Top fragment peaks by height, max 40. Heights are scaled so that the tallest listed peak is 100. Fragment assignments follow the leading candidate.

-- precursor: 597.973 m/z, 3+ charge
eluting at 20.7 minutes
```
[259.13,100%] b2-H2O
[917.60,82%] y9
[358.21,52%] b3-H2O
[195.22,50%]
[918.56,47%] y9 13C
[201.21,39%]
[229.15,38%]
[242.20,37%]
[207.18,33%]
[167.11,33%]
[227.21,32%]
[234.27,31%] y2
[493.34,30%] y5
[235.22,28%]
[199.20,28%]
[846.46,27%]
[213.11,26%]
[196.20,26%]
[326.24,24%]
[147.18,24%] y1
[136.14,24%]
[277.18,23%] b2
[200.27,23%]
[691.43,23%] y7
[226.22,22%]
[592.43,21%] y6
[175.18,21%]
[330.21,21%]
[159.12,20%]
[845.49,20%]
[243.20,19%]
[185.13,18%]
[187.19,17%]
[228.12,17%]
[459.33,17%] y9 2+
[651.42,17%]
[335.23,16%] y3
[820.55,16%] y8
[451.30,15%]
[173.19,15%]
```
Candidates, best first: {"EM(+15.99)VEELKPEVVSATSK": 0.99}
Molecular formula: C76H130N18O29S | Cleavages seen: 9 of 15 | Taxon: Apis mellifera

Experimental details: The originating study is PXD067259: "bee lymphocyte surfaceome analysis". Species of origin: Apis mellifera. Sample details: material: hemocytes; extract: cell-surface tryptic shaving peptides. Digested with trypsin. For these measurements the instrument was Orbitrap Exploris 240 and fragmentation was done by HCD. Fragment tolerance: 0.5 m/z.